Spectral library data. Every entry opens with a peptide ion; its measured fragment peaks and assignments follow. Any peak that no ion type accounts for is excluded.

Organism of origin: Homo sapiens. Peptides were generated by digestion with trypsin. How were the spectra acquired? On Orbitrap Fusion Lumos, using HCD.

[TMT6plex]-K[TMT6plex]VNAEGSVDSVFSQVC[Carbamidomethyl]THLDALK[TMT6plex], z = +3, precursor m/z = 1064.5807
723.404 : 100 <b10 2+>
679.888 : 93 <b9 2+>
675.424 : 59 <y4>
788.508 : 53 <y5>
772.940 : 52 <b11 2+>
560.397 : 51 <y3>
1186.642 : 47 <y8>
376.276 : 39 <y1>
714.401 : 35 <b10-H2O 2+>
763.934 : 34 <b11-H2O 2+>
925.569 : 34 <y6>
846.472 : 31 <b12 2+>
230.170 : 31 <intact tag>
1026.610 : 30 <y7>
1358.768 : 25 <b9>
1316.674 : 23 <b20 2+>
1058.569 : 23 <p-H2O 3+>
572.839 : 22 <b7 2+>
880.978 : 20 <b13-H2O 2+>
1285.703 : 19 <y9>
954.015 : 19 <b14 2+>
463.287 : 19 <y6 2+>
1003.551 : 19 <b15 2+>
1000.613 : 18 <b5>
889.995 : 18 <b13 2+>
1500.793 : 17 <y11>
489.358 : 16 <y2>
622.377 : 15 <b8 2+>
593.823 : 15 <y8 2+>
587.430 : 14 <b1>
1445.804 : 13 <b10>
1647.897 : 12 <y12>
824.443 : 11 <y12 2+>
1144.659 : 11 <b7>
Certainty: 0.99

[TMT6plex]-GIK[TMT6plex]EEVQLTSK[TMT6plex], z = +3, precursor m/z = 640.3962
230.170 : 100 <intact tag>
622.377 : 50 <b7 2+ isotope>
508.314 : 49 <b5 2+>
621.877 : 43 <b7 2+>
564.355 : 39 <y3>
376.277 : 35 <y1>
634.725 : 26 <p-NH3 3+>
677.443 : 25 <y4>
463.308 : 22 <y2>
558.351 : 18 <b6 2+ isotope>
557.850 : 16 <b6 2+>
805.490 : 16 <y5>
443.792 : 11 <b4 2+>
Certainty: 0.99

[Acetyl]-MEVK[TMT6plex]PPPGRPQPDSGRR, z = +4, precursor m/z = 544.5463
230.170 : 100 <intact tag>
175.119 : 49 <y1>
708.878 : 47 <y13 2+>
700.369 : 42 <y13-NH3 2+>
586.374 : 37 <int EVK[TMT6plex]>
174.058 : 30 <b1>
146.063 : 28 <a1>
699.874 : 27 <y13-H2O 2+>
303.101 : 24 <b2>
238.140 : 23 <y4 2+>
660.351 : 20 <y12 2+>
457.335 : 17 <int VK[TMT6plex]>
759.428 : 16 <b4>
651.842 : 15 <y12-NH3 2+>
611.825 : 14 <y11 2+>
475.275 : 13 <y4>
592.341 : 11 <y14 3+ isotope>
603.316 : 10 <y11-NH3 2+>
440.570 : 10 <y12 3+>
651.347 : 10 <y12-H2O 2+>
592.008 : 8 <y14 3+>
731.429 : 8 <a4>
602.820 : 7 <y11-H2O 2+>
Certainty: 0.99

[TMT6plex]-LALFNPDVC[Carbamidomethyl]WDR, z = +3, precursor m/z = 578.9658
527.375 : 100 <b3>
414.292 : 64 <b2>
120.081 : 62 <immonium F>
735.323 : 43 <y5>
674.443 : 40 <b4>
947.401 : 36 <y7>
175.119 : 30 <y1>
636.255 : 27 <y4>
788.483 : 27 <b5>
850.350 : 26 <y6>
213.087 : 23 <int PD>
230.170 : 22 <intact tag>
343.255 : 20 <b1>
476.225 : 14 <y3>
499.380 : 11 <a3>
474.707 : 10 <y7 2+ isotope>
474.206 : 10 <y7 2+>
646.448 : 9 <a4>
185.092 : 9 <int PD-CO>
290.147 : 6 <y2>
315.260 : 6 <a1>
262.118 : 6 <int FN>
159.092 : 5 <immonium W>
930.383 : 5 <y7-NH3>
312.156 : 5 <int PDV>
929.392 : 5 <y7-H2O>
Certainty: 0.99